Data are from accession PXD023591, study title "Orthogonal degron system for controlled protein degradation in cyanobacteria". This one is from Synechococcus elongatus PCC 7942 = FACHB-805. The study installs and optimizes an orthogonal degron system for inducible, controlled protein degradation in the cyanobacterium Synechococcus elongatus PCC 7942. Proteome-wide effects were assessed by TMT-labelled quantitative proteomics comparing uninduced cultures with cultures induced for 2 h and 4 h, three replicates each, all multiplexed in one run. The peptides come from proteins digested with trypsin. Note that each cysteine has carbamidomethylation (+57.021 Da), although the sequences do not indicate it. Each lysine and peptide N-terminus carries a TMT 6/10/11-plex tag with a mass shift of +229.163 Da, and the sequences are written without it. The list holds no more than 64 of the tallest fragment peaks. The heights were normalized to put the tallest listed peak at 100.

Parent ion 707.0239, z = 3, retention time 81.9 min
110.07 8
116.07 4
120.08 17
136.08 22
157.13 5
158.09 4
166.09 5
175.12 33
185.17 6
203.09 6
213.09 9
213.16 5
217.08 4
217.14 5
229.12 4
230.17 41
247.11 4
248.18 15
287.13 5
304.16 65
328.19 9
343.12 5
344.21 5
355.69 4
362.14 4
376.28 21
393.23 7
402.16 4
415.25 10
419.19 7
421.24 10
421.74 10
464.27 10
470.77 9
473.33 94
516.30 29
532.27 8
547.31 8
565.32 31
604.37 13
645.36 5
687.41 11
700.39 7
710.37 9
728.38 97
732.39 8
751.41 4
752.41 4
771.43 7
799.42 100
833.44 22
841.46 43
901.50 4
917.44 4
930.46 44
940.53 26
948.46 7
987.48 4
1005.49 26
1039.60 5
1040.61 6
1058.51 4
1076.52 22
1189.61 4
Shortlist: {"YATYAMLAGDTSILDER": 0.99}
Mods: only the fixed ones | Formula: C90[13C]4H148N21[15N]O31S | Monoisotopic mass: 2118.0506 Da | Precursor mass error: -0.3 ppm | Explained intensity: 60% | Source protein: Allophycocyanin beta chain (apcB, P06113) | Residues: 91-107 | Precursor neutral mass: 2118.050 Da
Annotated peaks: {"136.08": "immonium Y", "158.09": "y1-NH3", "175.12": "y1", "203.09": "int(AM)", "217.08": "int(DT)", "229.12": "int(LD)", "230.17": "whole tag", "287.13": "y2-NH3", "304.16": "y2", "393.23": "b1", "402.16": "y3-NH3", "419.19": "y3", "464.27": "b2", "532.27": "y4", "547.31": "b3-H2O", "565.32": "b3", "645.36": "y5", "700.39": "a4", "710.37": "b4-H2O", "728.38": "b4", "732.39": "y6", "771.43": "a5", "799.42": "b5", "833.44": "y7", "930.46": "b6", "948.46": "y8", "987.48": "y9-H2O", "1005.49": "y9", "1058.51": "y10-H2O", "1076.52": "y10", "1189.61": "y11"}
Probable co-eluting peptide: NATPDLVVLDVM[+15.9949]MPK, 3+, precursor 706.40. Ions: y1 376.28, b2 415.25, y2 473.33, b3 516.30, y3 604.37, y4 751.41, b6 841.46, b7 940.53, b8 1039.60